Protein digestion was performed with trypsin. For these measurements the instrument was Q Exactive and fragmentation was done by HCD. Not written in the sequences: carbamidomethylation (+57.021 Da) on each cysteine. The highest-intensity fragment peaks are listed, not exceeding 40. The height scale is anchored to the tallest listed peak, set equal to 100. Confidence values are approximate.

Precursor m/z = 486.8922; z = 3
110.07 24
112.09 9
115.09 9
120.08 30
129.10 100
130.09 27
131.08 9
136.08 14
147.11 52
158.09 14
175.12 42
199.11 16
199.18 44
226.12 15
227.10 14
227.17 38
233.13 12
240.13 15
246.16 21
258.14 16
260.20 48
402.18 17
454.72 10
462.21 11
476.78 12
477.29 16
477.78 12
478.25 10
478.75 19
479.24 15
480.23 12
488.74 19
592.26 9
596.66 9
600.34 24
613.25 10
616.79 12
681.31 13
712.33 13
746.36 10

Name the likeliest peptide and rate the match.
PEEEQAANKGEEK [almost certain]

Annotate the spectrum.
129.10 = y1-H2O+ | 147.11 = y1+ | 130.09 = y1-NH3+ | 199.11 = a2+ | 258.14 = y2-H2O+ | 227.10 = b2+ | 681.31 = y12++ | 616.79 = y11++ | 462.21 = y4+ | 613.25 = b5+ | 592.26 = b11++